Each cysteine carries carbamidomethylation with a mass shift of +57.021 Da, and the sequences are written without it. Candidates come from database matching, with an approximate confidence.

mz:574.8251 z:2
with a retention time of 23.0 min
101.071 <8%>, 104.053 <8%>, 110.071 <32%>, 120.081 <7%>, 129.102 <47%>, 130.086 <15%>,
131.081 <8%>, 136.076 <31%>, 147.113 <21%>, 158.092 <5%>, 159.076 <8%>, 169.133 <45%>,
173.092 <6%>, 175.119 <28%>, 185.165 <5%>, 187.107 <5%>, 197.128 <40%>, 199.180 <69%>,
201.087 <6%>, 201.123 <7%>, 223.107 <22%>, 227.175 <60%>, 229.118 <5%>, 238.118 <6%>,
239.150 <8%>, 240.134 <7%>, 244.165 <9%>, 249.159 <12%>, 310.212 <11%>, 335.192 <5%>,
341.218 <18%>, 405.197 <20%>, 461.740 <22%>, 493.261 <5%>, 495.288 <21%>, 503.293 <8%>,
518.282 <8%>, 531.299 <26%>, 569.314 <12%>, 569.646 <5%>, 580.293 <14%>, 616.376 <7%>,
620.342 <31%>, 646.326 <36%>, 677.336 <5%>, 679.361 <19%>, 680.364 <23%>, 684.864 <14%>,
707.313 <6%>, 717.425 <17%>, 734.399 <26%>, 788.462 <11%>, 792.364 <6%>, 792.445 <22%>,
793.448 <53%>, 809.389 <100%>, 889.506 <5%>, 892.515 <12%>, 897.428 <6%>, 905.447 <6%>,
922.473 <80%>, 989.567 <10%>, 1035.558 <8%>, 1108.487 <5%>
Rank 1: LLIYDNNKR - confident, 99%
Modifications: none | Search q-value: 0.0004 | Protein match: Immunoglobulin lambda variable 1-51 (IGLV1-51, P01701) | Neutral mass: 1147.636 Da
Assignments:
101.071 <8%> [?], 104.053 <8%> [?], 110.071 <32%> [?], 120.081 <7%> [?], 129.102 <47%> [?], 130.086 <15%> [?],
131.081 <8%> [?], 136.076 <31%> [immonium Y], 147.113 <21%> [?], 158.092 <5%> [y1-NH3], 159.076 <8%> [?], 169.133 <45%> [?],
173.092 <6%> [?], 175.119 <28%> [y1], 185.165 <5%> [?], 187.107 <5%> [?], 197.128 <40%> [?], 199.180 <69%> [a2],
201.087 <6%> [?], 201.123 <7%> [?], 223.107 <22%> [?], 227.175 <60%> [b2], 229.118 <5%> [?], 238.118 <6%> [?],
239.150 <8%> [?], 240.134 <7%> [?], 244.165 <9%> [?], 249.159 <12%> [?], 310.212 <11%> [?], 335.192 <5%> [?],
341.218 <18%> [?], 405.197 <20%> [y6^2], 461.740 <22%> [y7^2], 493.261 <5%> [?], 495.288 <21%> [?], 503.293 <8%> [?],
518.282 <8%> [y8^2], 531.299 <26%> [y4], 569.314 <12%> [?], 569.646 <5%> [?], 580.293 <14%> [?], 616.376 <7%> [?],
620.342 <31%> [?], 646.326 <36%> [y5], 677.336 <5%> [?], 679.361 <19%> [?], 680.364 <23%> [?], 684.864 <14%> [?],
707.313 <6%> [?], 717.425 <17%> [?], 734.399 <26%> [?], 788.462 <11%> [?], 792.364 <6%> [y6-NH3], 792.445 <22%> [?],
793.448 <53%> [?], 809.389 <100%> [y6], 889.506 <5%> [?], 892.515 <12%> [?], 897.428 <6%> [?], 905.447 <6%> [y7-NH3],
922.473 <80%> [y7], 989.567 <10%> [?], 1035.558 <8%> [y8], 1108.487 <5%> [?]

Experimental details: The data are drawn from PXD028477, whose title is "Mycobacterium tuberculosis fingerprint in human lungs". The study's record names Homo sapiens and Mycobacterium tuberculosis H37Rv. Sample details: material: exhaled breath condensate; extract: total protein, trypsin digest. enzyme=trypsin. Instrument | Q Exactive HF-X.